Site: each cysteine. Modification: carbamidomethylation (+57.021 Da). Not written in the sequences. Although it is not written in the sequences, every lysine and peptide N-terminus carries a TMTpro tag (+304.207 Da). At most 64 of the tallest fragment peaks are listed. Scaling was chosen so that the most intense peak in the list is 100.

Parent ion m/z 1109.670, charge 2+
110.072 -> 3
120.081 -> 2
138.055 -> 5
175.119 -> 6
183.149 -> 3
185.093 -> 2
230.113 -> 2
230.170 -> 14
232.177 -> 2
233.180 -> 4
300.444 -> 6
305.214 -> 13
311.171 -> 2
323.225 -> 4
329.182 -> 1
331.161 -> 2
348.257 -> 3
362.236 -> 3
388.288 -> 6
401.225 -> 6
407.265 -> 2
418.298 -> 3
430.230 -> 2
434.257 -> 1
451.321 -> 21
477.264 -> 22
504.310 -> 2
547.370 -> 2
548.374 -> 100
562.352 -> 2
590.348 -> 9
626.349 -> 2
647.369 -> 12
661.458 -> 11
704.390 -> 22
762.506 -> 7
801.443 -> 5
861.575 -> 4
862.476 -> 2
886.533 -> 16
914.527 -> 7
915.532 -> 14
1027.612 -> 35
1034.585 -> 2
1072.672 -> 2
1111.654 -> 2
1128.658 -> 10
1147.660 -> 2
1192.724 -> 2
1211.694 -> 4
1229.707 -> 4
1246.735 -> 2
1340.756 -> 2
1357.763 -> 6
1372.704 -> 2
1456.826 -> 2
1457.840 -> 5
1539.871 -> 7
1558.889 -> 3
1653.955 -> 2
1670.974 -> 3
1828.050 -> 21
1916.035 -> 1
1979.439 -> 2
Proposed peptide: GDLGGPIITTQVTIPK (99%)
Elemental formula: C88[13C]14H174N20[15N]4O29
Monoisotopic mass: 2217.3230 Da
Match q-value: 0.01
Protein match: Heterogeneous nuclear ribonucleoprotein K (HNRNPK, P61978)
Protein's organism: Homo sapiens
Termini: one end was not made by the enzyme
Fragment assignments:
110.072 -> 3 ?
120.081 -> 2 ?
138.055 -> 5 ?
175.119 -> 6 ?
183.149 -> 3 ?
185.093 -> 2 ?
230.113 -> 2 TQ internal
230.170 -> 14 ?
232.177 -> 2 ?
233.180 -> 4 ?
300.444 -> 6 ?
305.214 -> 13 intact tag
311.171 -> 2 TQV-18 internal
323.225 -> 4 ?
329.182 -> 1 TQV internal
331.161 -> 2 TTQ internal
348.257 -> 3 ?
362.236 -> 3 b1
388.288 -> 6 ?
401.225 -> 6 ?
407.265 -> 2 ?
418.298 -> 3 ?
430.230 -> 2 TTQV internal
434.257 -> 1 ?
451.321 -> 21 y1
477.264 -> 22 b2
504.310 -> 2 ?
547.370 -> 2 ?
548.374 -> 100 y2
562.352 -> 2 a3
590.348 -> 9 b3
626.349 -> 2 ?
647.369 -> 12 b4
661.458 -> 11 y3
704.390 -> 22 b5
762.506 -> 7 y4
801.443 -> 5 b6
861.575 -> 4 y5
862.476 -> 2 ?
886.533 -> 16 a7
914.527 -> 7 b7
915.532 -> 14 ?
1027.612 -> 35 b8
1034.585 -> 2 ?
1072.672 -> 2 y7-18
1111.654 -> 2 ?
1128.658 -> 10 b9
1147.660 -> 2 ?
1192.724 -> 2 ?
1211.694 -> 4 b10-18
1229.707 -> 4 b10
1246.735 -> 2 ?
1340.756 -> 2 ?
1357.763 -> 6 b11
1372.704 -> 2 ?
1456.826 -> 2 b12
1457.840 -> 5 ?
1539.871 -> 7 b13-18
1558.889 -> 3 ?
1653.955 -> 2 b14-17
1670.974 -> 3 b14
1828.050 -> 21 ?
1916.035 -> 1 ?
1979.439 -> 2 ?

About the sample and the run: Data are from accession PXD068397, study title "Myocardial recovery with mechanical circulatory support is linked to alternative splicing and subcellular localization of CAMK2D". The material is from Homo sapiens. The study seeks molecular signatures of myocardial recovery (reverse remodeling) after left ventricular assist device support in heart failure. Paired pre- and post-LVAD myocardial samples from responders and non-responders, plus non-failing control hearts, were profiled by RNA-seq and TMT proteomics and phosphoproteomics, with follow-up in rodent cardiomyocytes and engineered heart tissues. For digestion, trypsin was used. What were the spectra measured on? Q Exactive HF-X. The software merged each recognised isotope cluster into one peak at charge 1.